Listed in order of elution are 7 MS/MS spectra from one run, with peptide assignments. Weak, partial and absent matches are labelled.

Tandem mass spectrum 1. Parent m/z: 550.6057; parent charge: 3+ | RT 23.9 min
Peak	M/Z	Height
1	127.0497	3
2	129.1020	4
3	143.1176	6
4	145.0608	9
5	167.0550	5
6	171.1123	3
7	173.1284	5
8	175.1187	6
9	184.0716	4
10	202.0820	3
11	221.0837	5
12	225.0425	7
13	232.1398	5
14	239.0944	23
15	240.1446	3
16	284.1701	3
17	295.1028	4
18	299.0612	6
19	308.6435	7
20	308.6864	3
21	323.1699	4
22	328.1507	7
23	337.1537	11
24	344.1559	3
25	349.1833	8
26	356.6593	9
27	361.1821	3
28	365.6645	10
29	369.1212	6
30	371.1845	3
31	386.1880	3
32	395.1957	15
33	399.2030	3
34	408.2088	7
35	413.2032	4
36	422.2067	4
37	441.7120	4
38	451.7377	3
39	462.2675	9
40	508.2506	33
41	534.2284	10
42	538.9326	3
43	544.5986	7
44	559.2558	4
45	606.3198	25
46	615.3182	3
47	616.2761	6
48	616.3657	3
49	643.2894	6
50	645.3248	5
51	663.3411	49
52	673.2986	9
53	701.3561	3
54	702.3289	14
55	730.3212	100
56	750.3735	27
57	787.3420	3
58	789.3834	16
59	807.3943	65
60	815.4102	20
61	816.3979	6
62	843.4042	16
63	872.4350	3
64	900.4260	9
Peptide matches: not identified

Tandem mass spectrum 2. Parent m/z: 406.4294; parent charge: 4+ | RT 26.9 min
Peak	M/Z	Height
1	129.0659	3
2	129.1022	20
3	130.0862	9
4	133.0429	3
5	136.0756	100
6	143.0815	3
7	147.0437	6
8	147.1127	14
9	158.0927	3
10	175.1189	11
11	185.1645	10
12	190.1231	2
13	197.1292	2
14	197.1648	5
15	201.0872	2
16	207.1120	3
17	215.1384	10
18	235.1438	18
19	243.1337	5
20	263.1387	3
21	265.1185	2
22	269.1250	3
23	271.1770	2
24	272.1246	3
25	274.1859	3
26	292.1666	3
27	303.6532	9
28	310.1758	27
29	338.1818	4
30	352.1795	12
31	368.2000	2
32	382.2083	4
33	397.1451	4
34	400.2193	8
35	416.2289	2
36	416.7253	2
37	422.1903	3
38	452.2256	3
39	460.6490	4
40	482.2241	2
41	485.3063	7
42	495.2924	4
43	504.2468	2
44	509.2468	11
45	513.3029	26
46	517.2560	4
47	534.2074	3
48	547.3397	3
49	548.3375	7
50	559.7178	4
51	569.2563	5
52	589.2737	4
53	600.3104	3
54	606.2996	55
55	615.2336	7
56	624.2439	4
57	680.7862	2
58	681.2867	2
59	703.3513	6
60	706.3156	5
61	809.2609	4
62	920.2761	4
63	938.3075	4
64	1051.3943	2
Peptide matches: {"YVLEC[Carbamidomethyl]DHHSGDYK": 0.99}
Modifications: carbamidomethylation on C5 | Calculated monoisotopic mass: 1621.6831 Da | Bonds covered: 9 of 12 | Protein match: Beta-crystallin A4 (CRYBA4, P53673)
Explained peaks:
y1-H2O	129.1022
y1-NH3	130.0862
Imm-C(cam)	133.0429
Imm-Y	136.0756
y1	147.1127
a2	235.1438
b2	263.1387
y2-H2O	292.1666
y2	310.1758
internal HSGD	397.1451
y7++	422.1903
y4	482.2241
y9++	559.7178
y5	569.2563
y10-H2O++	615.2336
y10++	624.2439
y11++	680.7862
y11++ isotope	681.2867
y6	706.3156

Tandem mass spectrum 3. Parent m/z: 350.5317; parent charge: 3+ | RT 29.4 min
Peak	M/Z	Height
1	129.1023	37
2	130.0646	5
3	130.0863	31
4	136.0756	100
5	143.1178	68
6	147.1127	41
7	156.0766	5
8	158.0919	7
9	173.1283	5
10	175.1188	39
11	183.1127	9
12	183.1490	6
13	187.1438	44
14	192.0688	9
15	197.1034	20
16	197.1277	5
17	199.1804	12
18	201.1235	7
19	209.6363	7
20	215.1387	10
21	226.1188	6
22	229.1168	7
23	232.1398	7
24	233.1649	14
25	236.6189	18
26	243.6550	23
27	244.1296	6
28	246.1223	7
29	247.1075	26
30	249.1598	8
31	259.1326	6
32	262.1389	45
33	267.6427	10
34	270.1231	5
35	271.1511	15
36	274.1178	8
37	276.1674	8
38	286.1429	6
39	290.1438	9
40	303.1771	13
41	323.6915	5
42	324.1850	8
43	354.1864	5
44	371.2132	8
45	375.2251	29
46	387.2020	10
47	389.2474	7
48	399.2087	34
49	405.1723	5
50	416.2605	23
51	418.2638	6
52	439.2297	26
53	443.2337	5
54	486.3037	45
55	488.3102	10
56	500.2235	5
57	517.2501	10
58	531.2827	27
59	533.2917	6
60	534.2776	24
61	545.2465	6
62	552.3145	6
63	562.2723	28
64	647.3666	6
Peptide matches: {"[Carbamidomethyl]-GRQYLLDK": 0.55, "none of these": 0.45}
Explained peaks:
y1-H2O	129.1023
y1-NH3	130.0863
Imm-Y	136.0756
y1	147.1127
y2-H2O	244.1296
y2	262.1389
b2	271.1511
a3	371.2132
y3	375.2251
b3	399.2087
b7-H2O++	443.2337
y4	488.3102
a4	534.2776
b4-NH3	545.2465
b4	562.2723

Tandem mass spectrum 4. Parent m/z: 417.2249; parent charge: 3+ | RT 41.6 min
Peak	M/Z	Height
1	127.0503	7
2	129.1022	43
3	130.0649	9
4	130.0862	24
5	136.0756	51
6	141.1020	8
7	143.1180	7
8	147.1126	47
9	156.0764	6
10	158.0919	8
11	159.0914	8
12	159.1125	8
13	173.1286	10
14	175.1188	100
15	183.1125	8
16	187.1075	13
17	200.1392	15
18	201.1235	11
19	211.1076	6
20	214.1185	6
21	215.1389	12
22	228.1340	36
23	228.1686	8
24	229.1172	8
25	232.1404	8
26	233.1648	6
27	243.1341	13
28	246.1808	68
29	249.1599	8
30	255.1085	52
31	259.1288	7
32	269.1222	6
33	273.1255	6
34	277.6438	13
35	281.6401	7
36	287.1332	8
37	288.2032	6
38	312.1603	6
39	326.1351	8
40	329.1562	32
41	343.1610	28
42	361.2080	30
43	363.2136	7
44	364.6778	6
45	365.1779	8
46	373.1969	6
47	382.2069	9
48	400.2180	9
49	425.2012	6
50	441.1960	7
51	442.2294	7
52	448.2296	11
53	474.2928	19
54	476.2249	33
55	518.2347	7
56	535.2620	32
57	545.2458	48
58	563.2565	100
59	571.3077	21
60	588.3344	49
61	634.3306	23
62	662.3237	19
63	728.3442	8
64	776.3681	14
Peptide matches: {"[Carbamidomethyl]-DRFSVNLDVK": 0.65, "D[Carbamidomethyl]RFSVNLDVK": 0.05, "none of these": 0.30}
Explained peaks, taking the likeliest candidate:
y1-H2O	129.1022
y1-NH3	130.0862
y1	147.1126
b2-H2O++	156.0764
internal SV-CO	159.1125
internal SV	187.1075
internal NL-CO	200.1392
internal LD-CO	201.1235
internal VN	214.1185
internal NL	228.1340
y2-H2O	228.1686
internal LD	229.1172
y2	246.1808
b4-H2O++	273.1255
b2	329.1562
internal NLD	343.1610
y3	361.2080
internal VNLD	442.2294
a3	448.2296
y4	474.2928
b3	476.2249
a4	535.2620
b4-H2O	545.2458
b4	563.2565
y5-NH3	571.3077
y5	588.3344
a5	634.3306
b5	662.3237
b6	776.3681

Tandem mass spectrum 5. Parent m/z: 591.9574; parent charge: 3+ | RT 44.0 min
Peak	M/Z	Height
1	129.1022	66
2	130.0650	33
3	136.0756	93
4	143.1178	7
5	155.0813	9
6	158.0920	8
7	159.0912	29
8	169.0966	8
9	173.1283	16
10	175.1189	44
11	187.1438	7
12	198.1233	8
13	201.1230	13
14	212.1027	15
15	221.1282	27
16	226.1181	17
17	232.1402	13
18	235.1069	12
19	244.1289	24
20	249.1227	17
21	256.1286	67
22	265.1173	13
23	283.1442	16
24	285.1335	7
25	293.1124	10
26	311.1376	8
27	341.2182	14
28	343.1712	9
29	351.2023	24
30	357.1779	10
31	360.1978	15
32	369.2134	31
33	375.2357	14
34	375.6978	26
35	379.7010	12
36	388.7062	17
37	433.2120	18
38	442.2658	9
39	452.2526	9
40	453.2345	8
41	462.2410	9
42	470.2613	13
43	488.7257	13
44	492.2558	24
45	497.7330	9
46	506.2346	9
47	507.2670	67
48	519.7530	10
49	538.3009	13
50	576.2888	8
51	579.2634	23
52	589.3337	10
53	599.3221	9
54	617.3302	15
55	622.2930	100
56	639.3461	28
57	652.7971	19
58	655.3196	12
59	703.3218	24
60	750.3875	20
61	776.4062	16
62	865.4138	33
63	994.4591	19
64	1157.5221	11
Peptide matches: {"[Acetyl]-GKITFYEDRDFQGR": 0.85, "none of these": 0.15}
Modifications: acetylation on the N-terminus | Calculated monoisotopic mass: 1772.8482 Da | Bonds covered: 8 of 13 | Protein match: Gamma-crystallin A (CRYGA, P11844)
Explained peaks:
Imm-Y	136.0756
y1-NH3	158.0920
y1	175.1189
y2	232.1402
b3	341.2182
y3-NH3	343.1712
y3	360.1978
b4	442.2658
y4	507.2670
b5	589.3337
y5	622.2930

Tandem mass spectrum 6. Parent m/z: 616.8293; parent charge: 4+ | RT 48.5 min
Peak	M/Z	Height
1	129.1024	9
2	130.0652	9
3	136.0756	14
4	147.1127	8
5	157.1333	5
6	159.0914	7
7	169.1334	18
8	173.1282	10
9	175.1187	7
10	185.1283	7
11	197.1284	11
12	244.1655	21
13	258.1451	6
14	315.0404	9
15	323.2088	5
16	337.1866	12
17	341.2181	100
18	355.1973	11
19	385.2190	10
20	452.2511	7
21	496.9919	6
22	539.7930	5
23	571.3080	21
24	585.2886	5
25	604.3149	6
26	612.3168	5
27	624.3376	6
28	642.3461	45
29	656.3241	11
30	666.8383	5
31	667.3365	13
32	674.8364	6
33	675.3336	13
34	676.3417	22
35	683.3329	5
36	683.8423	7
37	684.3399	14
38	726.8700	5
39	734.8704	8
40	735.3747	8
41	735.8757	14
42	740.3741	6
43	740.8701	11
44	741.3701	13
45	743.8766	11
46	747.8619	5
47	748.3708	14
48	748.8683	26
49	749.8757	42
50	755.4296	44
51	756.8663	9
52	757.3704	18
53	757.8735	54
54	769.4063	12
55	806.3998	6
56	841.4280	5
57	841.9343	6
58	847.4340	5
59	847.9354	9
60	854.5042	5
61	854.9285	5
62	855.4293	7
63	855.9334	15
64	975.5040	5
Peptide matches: {"LRDKQW[Oxidation]HLEGSFPVLATEPPK": 0.35, "LRDKQWH[Oxidation]LEGSFPVLATEPPK": 0.35, "none of these": 0.30}
Explained peaks, taking the likeliest candidate:
y1-H2O	129.1024
y1	147.1127
internal LA-CO	157.1333
Imm-W	159.0914
internal PV-CO	169.1334
internal LA	185.1283
internal PV	197.1284
y2	244.1655
y3-H2O	323.2088
y3	341.2181
b3	385.2190
y4-H2O	452.2511
y5	571.3080
y6	642.3461
b11-H2O++	674.8364
b11-NH3++	675.3336
b11++	683.8423
b12-H2O++	748.3708
b12-NH3++	748.8683
y7	755.4296
y8	854.5042

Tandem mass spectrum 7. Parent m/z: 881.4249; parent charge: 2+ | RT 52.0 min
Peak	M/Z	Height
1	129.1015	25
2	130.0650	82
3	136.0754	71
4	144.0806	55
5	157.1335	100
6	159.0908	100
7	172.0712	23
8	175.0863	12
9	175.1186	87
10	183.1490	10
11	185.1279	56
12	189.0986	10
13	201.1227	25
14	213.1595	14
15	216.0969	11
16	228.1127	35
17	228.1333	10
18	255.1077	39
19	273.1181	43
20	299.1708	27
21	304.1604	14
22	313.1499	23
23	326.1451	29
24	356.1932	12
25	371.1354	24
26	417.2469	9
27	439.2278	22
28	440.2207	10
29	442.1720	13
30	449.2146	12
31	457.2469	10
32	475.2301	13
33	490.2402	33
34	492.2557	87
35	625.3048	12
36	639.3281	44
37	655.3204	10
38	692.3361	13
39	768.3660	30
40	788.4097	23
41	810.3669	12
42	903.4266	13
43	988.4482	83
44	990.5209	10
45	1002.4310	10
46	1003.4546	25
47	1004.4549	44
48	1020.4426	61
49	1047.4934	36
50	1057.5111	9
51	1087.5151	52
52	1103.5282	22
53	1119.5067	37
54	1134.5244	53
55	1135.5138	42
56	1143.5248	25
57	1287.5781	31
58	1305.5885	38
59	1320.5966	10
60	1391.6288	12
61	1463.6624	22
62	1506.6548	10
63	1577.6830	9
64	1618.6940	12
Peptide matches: {"AINGTW[Dioxidation]VGYEFPGYR": 0.25, "none of these": 0.75}
Explained peaks:
Imm-Y	136.0754
a2	157.1335
Imm-W	159.0908
internal NG	172.0712
y1	175.1186
b2	185.1279
internal IN	228.1333
internal NGT-H2O	255.1077
internal NGT	273.1181
b3	299.1708
b4	356.1932
b5-H2O	439.2278
b5	457.2469
y4-NH3	475.2301
y4	492.2557
y5	639.3281
y6	768.3660
y8	988.4482
y9	1087.5151
y10-H2O	1287.5781
y10	1305.5885
y12	1463.6624
y13	1577.6830

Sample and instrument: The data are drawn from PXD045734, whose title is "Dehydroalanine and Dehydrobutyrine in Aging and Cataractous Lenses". Sample species: Homo sapiens. Recorded for this sample: material: lens fiber cells; extract: urea-insoluble fraction; lens region: inner nucleus. Proteolytic enzyme: trypsin. Mass spectrometer: Q Exactive. Fragmentation method: HCD.